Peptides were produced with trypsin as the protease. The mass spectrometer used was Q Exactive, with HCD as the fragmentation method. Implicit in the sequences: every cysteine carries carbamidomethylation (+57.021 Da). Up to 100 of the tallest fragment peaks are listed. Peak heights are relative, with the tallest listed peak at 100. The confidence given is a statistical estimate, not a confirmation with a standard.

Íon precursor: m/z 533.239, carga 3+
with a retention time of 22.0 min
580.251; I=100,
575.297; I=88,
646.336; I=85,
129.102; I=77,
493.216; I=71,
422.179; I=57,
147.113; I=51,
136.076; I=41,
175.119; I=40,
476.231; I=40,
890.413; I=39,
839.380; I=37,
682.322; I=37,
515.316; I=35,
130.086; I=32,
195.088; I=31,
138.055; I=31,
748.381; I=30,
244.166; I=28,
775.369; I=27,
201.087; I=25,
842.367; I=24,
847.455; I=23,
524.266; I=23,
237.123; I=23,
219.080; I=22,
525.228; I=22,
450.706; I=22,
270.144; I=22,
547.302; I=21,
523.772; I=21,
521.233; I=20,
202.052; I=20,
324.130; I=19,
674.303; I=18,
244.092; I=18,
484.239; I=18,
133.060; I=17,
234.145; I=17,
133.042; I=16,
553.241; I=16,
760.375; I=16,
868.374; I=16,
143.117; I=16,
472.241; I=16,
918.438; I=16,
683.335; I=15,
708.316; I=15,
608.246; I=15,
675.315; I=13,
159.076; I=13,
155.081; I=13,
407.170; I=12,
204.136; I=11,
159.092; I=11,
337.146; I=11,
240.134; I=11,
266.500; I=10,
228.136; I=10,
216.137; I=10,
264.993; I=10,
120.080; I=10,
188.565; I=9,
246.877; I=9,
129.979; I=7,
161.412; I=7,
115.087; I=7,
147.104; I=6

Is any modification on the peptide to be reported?
Nope.

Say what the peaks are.
175.119  y1 +R
422.179  y3 +SC
493.216  y4 +A
580.251  y5 +S
708.316  y6 +Q
476.231  b4
575.297  b5 +V
646.336  b6 +A
775.369  b7 +E
890.413  b8 +D
553.241  b10(2+) +QS
547.302  a5
133.042  imm. C(cam)

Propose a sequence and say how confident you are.
RSMTVAEDQSASCR
Est. probability: 99%

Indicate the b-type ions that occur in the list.
b4, b5, b6, b7, b8 and b10.

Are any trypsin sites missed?
Yes: after R1 (1 in all).

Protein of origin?
Isoform 4 of Microtubule-associated protein 4 (Map4, P27546-4), residues 351 to 364 (not unique: other genes encoding it, 1).

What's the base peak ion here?
m/z 580.251 represents y5, namely the last 5 residues (SASCR), charge 1+.